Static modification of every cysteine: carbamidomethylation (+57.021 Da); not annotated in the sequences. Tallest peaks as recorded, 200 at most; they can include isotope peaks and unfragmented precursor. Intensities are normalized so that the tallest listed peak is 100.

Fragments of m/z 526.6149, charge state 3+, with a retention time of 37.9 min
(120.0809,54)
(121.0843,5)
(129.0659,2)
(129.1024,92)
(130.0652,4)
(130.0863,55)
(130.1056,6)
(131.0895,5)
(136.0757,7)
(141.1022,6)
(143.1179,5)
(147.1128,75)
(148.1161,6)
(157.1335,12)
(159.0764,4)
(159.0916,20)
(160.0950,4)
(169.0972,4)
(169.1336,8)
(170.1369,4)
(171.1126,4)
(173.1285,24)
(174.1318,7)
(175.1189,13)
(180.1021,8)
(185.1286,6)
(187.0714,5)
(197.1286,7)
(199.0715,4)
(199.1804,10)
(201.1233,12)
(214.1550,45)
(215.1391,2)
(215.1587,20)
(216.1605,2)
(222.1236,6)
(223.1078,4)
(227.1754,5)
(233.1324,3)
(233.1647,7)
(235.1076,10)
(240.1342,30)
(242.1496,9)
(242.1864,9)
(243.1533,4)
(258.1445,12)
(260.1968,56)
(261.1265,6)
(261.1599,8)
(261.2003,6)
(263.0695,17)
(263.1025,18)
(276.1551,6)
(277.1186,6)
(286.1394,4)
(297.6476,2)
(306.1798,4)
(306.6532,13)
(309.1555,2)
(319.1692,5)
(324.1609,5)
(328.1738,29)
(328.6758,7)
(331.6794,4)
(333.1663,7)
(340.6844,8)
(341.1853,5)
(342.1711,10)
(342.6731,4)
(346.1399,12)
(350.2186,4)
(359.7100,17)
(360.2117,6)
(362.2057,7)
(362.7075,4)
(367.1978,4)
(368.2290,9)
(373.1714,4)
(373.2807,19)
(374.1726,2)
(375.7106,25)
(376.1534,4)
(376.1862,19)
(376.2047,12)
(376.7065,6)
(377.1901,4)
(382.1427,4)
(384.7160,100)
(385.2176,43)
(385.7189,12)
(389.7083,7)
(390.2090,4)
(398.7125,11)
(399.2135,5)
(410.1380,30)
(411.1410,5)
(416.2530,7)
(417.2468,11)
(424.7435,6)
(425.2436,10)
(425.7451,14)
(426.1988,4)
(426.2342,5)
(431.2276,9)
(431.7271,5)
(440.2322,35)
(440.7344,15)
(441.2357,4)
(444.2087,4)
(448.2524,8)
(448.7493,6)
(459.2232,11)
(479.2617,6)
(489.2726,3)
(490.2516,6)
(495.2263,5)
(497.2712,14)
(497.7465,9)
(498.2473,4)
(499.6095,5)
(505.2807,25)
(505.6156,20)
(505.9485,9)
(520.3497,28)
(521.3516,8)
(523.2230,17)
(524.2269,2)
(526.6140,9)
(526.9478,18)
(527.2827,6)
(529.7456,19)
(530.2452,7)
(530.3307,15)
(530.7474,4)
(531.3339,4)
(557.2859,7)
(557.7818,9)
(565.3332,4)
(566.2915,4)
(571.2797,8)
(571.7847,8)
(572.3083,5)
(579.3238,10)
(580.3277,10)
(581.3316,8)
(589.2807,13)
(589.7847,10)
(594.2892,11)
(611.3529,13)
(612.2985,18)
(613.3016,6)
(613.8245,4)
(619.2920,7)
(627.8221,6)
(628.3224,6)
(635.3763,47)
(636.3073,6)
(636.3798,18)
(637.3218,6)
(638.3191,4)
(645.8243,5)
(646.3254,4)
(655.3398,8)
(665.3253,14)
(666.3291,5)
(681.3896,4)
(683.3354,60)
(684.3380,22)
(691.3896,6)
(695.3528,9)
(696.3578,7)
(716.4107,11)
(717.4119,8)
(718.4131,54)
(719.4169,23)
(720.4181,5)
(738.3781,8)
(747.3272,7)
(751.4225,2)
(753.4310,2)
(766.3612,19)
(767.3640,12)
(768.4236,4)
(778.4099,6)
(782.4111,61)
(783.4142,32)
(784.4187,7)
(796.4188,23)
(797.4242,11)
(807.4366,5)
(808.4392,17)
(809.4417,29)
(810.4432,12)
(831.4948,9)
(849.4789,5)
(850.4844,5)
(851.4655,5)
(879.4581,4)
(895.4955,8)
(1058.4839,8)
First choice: [Gln->pyro-Glu]-QKKEDALM[Oxidation]DFLLK, 99%
Elemental formula: C71H116N16O22S | Calculated mass: 1576.8171 Da | Error: +3.7 ppm | Cleavages seen: 11 of 12
Assignments: 147.1128 is y1 | 260.1968 is y2 | 373.2807 is y3 | 520.3497 is y4 | 635.3763 is y5 | 782.4111 is y6 | 895.4955 is y7 | 448.2524 is y7 2+ | 240.1342 is b2 | 368.2290 is b3 | 497.2712 is b4 | 612.2985 is b5 | 306.6532 is b5 2+ | 683.3354 is b6 | 342.1711 is b6 2+ | 796.4188 is b7 | 398.7125 is b7 2+ | 1058.4839 is b9 | 529.7456 is b9 2+ | 129.1024 is y1-H2O | 130.0863 is y1-NH3 | 242.1864 is y2-H2O | 718.4131 is y6-CH4SO | 831.4948 is y7-CH4SO | 416.2530 is y7-CH4SO 2+ | 222.1236 is b2-H2O | 223.1078 is b2-NH3 | 350.2186 is b3-H2O | 479.2617 is b4-H2O | 594.2892 is b5-H2O | 297.6476 is b5-H2O 2+ | 665.3253 is b6-H2O | 333.1663 is b6-H2O 2+ | 778.4099 is b7-H2O | 389.7083 is b7-H2O 2+ | 879.4581 is b8-CH4SO | 655.3398 is a6 | 768.4236 is a7 | 505.2807 is precursor-CH4SO 3+ | 526.6140 is precursor 3+ | 373.1714 is internal KED | 376.1534 is internal LM[Oxidation]D | 376.1862 is internal DFL | 410.1380 is internal M[Oxidation]DF | 444.2087 is internal KEDA | 489.2726 is internal DFLL | 523.2230 is internal LM[Oxidation]DF | 120.0809 is Imm-F | 121.0843 is Imm-F isotope | 130.1056 is y1-H2O isotope | 131.0895 is y1-NH3 isotope | 148.1161 is y1 isotope | 261.2003 is y2 isotope | 342.6731 is b6 2+ isotope | 377.1901 is internal DFL isotope | 390.2090 is b7-H2O 2+ isotope | 399.2135 is b7 2+ isotope | 411.1410 is internal M[Oxidation]DF isotope | 505.6156 is precursor-CH4SO 3+ isotope | 505.9485 is precursor-CH4SO 3+ 2nd isotope | 521.3516 is y4 isotope | 524.2269 is internal LM[Oxidation]DF isotope | 530.2452 is b9 2+ isotope | 530.7474 is b9 2+ 2nd isotope | 613.3016 is b5 isotope | 636.3798 is y5 isotope | 666.3291 is b6-H2O isotope | 684.3380 is b6 isotope | 719.4169 is y6-CH4SO isotope | 720.4181 is y6-CH4SO 2nd isotope | 783.4142 is y6 isotope | 784.4187 is y6 2nd isotope | 797.4242 is b7 isotope

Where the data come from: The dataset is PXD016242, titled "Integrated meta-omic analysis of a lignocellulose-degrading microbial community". The sample: organism: SEM1b microbial consortium (Ruminiclostridium thermocellum, Coprothermobacter proteolyticus, Methanothermobacter thermautotrophicus and others); material: cells from culture; medium: spruce cellulose medium; time: 23 h. Cleavage enzyme: trypsin. Fragmentation by HCD; spectra measured on Q Exactive.